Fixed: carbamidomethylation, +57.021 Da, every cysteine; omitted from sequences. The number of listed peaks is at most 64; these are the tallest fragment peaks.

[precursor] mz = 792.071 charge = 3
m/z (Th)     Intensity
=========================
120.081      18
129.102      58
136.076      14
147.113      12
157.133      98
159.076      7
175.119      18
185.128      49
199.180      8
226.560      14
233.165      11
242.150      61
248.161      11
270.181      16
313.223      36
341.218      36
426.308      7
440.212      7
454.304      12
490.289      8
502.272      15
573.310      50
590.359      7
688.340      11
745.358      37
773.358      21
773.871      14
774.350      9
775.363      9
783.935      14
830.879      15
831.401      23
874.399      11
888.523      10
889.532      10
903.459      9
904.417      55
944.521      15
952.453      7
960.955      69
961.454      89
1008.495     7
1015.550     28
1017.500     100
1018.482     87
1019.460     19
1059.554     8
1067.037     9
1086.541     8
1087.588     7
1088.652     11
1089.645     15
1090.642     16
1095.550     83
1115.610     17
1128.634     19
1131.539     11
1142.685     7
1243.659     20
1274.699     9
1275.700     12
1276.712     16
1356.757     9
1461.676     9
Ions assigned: y1 +R = 175.119, y5 = 502.272, y6 +A = 573.310, y7 +D = 688.340, y8 +G = 745.358, y9 +E = 874.399, y12 +IGS = 1131.539, y15²⁺ +REE = 773.358, y16²⁺ +D = 830.879, y17²⁺ +F = 904.417, y18²⁺ +L = 960.955, y19²⁺ +I = 1017.500, y20²⁺ +V = 1067.037, y21²⁺ +G = 1095.550, b2 +AI = 185.128, b3 +G = 242.150, b4 +V = 341.218, b5 +I = 454.304, b11 = 1243.659, b12 +I = 1356.757, y18-NH3²⁺ = 952.453, y19-H2O²⁺ = 1008.495, y21-H2O²⁺ = 1086.541, a2 = 157.133, a4 = 313.223, a5 = 426.308, internal IGV = 270.181, F immonium = 120.081, y18²⁺ iso1 = 961.454
Possible identities:
1. AIGVILFDREEIGSEGDAGAQAR | 99%
PTMs: none; Intensity explained: 64%; From protein: M18 family aminopeptidase (Ferpe_0782, H9UBK6); Protein positions: 266-288; Order not fixed by the main ion series: A1-I2, R9-E11, G13-S14, G19-A22

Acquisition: Sample origin: Fervidobacterium pennivorans DSM 9078. Recorded for this sample: strain: DSM 9078; genome: CP003260. The protein sample was treated with trypsin for digestion. Measurements were performed with Orbitrap Exploris 480 as the instrument.